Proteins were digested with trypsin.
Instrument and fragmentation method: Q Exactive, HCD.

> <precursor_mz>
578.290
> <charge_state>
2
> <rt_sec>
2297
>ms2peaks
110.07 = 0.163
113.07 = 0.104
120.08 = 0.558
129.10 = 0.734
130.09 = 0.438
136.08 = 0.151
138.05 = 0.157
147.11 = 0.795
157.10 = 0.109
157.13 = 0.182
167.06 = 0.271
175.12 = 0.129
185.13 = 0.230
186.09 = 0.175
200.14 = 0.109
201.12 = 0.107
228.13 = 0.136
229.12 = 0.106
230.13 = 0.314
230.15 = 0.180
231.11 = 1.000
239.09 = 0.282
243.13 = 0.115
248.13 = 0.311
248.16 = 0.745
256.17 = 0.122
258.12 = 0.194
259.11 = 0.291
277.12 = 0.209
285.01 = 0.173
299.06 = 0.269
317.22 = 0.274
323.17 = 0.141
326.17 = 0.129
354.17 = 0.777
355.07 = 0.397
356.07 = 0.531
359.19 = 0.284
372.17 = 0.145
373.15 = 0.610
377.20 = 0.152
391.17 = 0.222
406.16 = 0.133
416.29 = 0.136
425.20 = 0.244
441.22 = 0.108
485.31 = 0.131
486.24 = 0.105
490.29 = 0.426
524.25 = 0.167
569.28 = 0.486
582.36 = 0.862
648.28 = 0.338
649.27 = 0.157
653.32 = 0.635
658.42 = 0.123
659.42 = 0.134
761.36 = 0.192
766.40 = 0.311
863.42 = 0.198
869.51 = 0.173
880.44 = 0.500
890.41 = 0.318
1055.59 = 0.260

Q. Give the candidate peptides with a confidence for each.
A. {"QFNLM(diox)LETK": 0.90}

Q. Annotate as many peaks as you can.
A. 147.11 [y1]; 248.16 [y2]; 129.10 [y1-H2O]; 653.32 [y5]; 373.15 [b3-NH3]; 120.08 [F immonium]; 880.44 [y7]; 569.28 [prec-H2O++]; 130.09 [y1-NH3]; 490.29 [y4]; 648.28 [b5-H2O]; 890.41 [b7-H2O]; 766.40 [y6]; 259.11 [b2-NH3]; 359.19 [y3-H2O]; 391.17 [internal-NLM(diox)]; 277.12 [internal-LM(diox)]; 863.42 [y7-NH3]; 258.12 [b2-H2O]; 761.36 [b6-H2O]; 230.15 [y2-H2O]; 649.27 [b5-NH3]; 377.20 [y3]; 372.17 [b3-H2O]; 228.13 [internal-NL]; 406.16 [internal-M(diox)LE]; 243.13 [internal-LE]; 200.14 [internal-NL-CO]; 486.24 [b4-NH3]

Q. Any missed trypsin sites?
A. Zero.

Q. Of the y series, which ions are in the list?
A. y1, y2, y3, y4, y5, y6 and y7.

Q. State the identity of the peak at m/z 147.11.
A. The peak at m/z 147.11 is y1: the last residue (K), charge 1+.